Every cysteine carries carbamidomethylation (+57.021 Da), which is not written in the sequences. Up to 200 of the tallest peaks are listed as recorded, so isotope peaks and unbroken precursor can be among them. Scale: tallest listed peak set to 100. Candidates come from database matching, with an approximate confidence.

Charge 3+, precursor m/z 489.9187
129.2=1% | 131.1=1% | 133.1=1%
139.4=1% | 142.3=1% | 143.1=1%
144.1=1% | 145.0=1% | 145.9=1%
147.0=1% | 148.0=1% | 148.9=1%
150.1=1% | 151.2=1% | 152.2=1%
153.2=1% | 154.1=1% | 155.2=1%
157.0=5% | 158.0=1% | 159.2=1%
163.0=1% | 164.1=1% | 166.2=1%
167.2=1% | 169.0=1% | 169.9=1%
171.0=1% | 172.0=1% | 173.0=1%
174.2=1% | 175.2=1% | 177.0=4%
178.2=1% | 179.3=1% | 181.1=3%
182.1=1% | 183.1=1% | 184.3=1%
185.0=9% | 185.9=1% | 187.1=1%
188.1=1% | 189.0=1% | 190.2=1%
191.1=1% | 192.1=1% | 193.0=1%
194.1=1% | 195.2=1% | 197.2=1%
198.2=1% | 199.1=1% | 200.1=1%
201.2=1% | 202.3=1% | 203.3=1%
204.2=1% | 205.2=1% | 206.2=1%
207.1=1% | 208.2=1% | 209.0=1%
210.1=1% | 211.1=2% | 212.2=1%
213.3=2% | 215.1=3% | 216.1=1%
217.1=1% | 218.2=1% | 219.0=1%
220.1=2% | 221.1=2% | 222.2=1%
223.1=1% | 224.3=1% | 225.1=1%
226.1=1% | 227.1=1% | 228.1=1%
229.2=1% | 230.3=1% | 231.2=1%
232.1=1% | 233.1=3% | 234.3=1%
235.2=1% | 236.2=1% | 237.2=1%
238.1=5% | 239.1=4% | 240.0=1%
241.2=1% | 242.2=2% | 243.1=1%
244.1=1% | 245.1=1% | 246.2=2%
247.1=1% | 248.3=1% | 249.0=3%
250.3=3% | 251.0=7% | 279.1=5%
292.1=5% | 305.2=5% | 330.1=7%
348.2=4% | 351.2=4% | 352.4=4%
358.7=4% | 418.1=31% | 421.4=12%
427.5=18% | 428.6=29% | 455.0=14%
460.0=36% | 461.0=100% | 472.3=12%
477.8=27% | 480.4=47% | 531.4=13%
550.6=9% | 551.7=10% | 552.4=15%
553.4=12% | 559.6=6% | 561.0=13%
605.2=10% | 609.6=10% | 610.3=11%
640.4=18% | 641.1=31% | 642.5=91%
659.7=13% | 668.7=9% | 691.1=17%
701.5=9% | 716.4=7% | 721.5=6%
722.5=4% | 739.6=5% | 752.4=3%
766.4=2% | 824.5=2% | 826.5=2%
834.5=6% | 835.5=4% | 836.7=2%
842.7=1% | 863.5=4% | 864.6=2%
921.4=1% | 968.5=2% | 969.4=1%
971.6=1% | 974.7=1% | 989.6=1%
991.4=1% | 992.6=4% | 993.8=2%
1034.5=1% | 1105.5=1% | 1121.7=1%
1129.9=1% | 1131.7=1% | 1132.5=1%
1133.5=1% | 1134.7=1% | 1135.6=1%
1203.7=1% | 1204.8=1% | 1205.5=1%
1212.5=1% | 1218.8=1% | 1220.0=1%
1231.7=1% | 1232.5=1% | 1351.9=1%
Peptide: SPYQEFTDHLVK[+4.0251], probability 99%
PTMs: a SILAC label on K12
Chemical formula: C67H94[2H]4N16O21
Calculated mass: 1466.7344 Da
Precursor error: -0.1 ppm
Explained intensity: 50%
Bonds covered: 10 of 11
Protein match: Small ribosomal subunit protein uS5 (RPS2, P15880)
Neutral mass: 1466.734 Da
Fragment matches: {"250.3": "y2", "716.4": "y6", "358.7": "y6 2+", "863.5": "y7", "992.6": "y8", "561.0": "y9 2+", "642.5": "y10 2+", "428.6": "y10 3+", "691.1": "y11 2+", "461.0": "y11 3+", "185.0": "b2", "348.2": "b3", "605.2": "b5", "752.4": "b6", "427.5": "b7 2+", "968.5": "b8", "609.6": "b10 2+", "659.7": "b11 2+", "233.1": "y2-NH3", "551.7": "y9-H2O 2+", "455.0": "y11-H2O 3+", "330.1": "b3-H2O", "418.1": "b7-H2O 2+", "157.0": "a2", "864.6": "y7 isotope", "969.4": "b8 isotope"}

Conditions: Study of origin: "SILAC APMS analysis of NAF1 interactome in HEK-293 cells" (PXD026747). Sample from Homo sapiens. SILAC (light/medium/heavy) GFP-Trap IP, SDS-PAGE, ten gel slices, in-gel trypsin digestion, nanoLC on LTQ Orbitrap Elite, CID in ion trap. Conditions of this sample: strain: Flp-In T-REx 293; material: cells; time: 3 h induction. Protease for the digest: trypsin. Which instrument? LTQ Orbitrap Elite. Fragments were measured at unit resolution, so match them within 0.5 m/z.